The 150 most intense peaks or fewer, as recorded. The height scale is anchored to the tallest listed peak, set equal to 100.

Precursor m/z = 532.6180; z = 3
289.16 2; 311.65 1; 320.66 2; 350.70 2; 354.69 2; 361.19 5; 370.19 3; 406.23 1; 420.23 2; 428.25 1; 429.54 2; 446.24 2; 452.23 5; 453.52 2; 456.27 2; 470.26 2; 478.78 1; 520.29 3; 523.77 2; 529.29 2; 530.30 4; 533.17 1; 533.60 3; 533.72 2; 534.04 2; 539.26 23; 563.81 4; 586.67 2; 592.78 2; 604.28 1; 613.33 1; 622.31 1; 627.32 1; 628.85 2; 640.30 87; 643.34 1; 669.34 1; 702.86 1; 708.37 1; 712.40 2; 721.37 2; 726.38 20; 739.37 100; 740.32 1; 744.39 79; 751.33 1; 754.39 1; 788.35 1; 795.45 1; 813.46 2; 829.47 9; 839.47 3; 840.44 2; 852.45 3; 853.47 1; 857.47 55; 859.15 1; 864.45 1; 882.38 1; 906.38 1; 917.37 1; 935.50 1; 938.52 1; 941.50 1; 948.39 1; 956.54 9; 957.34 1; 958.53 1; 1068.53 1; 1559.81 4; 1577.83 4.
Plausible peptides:
* KGEK[+86.0368]NTIVTSYNR, 0.70
* K[+86.0368]GEKNTIVTSYNR, 0.20
The site of the modification is ambiguous.
Protein's organism: Mus musculus
Peak identities (first sequence):
289.16 y2
311.65 y5-H2O 2+
320.66 y5 2+
361.19 y6-H2O 2+
370.19 y6 2+
420.23 b7-H2O 2+
452.23 y3
470.26 b8-NH3 2+
478.78 b8 2+
520.29 b9-H2O 2+
529.29 b4
539.26 y4
563.81 b10-H2O 2+
622.31 y5-H2O
640.30 y5
643.34 b5
702.86 b12-NH3 2+
721.37 y6-H2O
726.38 b6-H2O
739.37 y6
744.39 b6
829.47 a7
839.47 b7-H2O
840.44 b7-NH3
852.45 y7
857.47 b7
935.50 y8-H2O
938.52 b8-H2O
956.54 b8

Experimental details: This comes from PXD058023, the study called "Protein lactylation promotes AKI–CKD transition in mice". Sample organism: Mus musculus. Proteins were subjected to digestion with trypsin. The measurements were made on timsTOF Pro. Fragment peaks have been charge-reduced to 1+ wherever their charge could be determined.